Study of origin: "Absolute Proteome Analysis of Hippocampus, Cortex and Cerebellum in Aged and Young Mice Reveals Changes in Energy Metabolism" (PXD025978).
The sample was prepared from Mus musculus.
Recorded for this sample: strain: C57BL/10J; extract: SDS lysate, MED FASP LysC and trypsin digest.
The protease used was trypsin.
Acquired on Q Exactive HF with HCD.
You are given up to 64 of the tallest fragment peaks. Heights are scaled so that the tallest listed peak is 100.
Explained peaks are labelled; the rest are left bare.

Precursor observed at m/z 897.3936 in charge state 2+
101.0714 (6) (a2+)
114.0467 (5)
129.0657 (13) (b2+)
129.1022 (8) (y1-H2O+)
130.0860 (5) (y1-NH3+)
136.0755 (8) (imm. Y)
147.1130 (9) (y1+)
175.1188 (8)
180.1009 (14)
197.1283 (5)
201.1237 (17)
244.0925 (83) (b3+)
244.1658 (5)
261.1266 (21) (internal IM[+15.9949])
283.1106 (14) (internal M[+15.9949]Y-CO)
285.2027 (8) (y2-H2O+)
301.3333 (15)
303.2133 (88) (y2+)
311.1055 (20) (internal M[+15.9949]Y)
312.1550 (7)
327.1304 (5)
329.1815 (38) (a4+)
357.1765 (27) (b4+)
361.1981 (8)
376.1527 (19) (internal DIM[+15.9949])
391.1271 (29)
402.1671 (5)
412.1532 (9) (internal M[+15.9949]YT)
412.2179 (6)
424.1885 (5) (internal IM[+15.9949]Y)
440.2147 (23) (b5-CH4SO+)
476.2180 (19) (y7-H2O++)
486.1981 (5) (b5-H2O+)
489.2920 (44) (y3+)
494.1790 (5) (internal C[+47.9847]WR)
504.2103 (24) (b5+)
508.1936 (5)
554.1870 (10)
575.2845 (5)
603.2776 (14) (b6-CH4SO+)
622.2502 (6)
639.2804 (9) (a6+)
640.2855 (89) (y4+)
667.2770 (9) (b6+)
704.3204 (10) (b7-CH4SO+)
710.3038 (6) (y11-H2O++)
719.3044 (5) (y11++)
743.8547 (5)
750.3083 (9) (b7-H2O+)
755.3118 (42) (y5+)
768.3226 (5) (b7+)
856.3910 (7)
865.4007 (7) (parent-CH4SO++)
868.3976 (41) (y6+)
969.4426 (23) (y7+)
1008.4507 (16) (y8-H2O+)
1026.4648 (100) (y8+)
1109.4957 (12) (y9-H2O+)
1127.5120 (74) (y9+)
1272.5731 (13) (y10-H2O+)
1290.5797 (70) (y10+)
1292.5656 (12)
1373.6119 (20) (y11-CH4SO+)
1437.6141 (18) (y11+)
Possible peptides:
1. GADIM[+15.9949]YTGTLDC[+47.9847]WRK (90%)
Modified residues: oxidation on M5 and trioxidation on C12; Chemical formula: C75H116N20O27S2; Precursor mass error: -1.9 ppm; From protein: ADP/ATP translocase 1 (Slc25a4, P48962); Protein positions: 246-260; Order not shown by the fragments: G1-A2